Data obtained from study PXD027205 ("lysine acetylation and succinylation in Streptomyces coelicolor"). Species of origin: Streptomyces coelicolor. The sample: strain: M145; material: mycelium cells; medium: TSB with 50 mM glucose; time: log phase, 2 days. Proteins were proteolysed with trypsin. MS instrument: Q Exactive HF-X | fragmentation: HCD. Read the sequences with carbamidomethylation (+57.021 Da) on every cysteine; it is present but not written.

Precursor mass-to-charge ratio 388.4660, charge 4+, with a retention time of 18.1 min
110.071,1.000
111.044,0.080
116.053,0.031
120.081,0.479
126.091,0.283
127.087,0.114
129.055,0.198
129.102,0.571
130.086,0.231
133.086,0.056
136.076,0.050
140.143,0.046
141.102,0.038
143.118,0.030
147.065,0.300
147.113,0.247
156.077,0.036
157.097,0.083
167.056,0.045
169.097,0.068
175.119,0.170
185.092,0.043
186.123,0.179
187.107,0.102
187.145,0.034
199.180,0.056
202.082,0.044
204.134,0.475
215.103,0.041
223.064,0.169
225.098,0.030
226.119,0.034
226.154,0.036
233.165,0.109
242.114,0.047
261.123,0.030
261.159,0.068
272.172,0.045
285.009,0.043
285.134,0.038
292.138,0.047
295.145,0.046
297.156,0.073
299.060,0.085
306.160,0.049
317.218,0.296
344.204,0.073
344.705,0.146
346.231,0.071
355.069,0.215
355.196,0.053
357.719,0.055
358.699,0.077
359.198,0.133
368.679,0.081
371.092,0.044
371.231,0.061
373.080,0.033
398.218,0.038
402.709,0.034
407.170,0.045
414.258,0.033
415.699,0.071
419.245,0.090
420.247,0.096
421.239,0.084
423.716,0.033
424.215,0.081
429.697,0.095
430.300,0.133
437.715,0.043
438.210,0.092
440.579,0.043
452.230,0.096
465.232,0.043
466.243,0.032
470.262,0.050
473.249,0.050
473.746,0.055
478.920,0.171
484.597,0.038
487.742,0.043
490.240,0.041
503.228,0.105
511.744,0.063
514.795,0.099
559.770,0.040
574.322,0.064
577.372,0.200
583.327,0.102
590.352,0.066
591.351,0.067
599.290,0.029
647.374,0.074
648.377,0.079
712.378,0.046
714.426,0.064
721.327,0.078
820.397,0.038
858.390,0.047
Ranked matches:
1. VDK[Carbamyl]HSNLHFIIGK - likely
2. [Carbamyl]-VDKHSNLHFIIGK - long shot
From protein: Large ribosomal subunit protein uL1 (rplA, P48950)
Position in protein: 165-177
Explained peaks, taking the likeliest candidate: 110.071 immonium H, 120.081 immonium F, 129.102 y1-H2O, 130.086 y1-NH3, 147.113 y1, 185.092 b3-NH3^2+, 186.123 y2-H2O, 187.107 a2, 204.134 y2, 215.103 b2, 242.114 b6^3+, 317.218 y3, 357.719 y6^2+, 398.218 internal LHF, 414.258 y7^2+, 430.300 y4, 484.597 y12^3+, 487.742 b8^2+, 514.795 y9^2+, 574.322 y10-H2O^2+, 577.372 y5, 583.327 y10^2+, 714.426 y6, 820.397 b7-NH3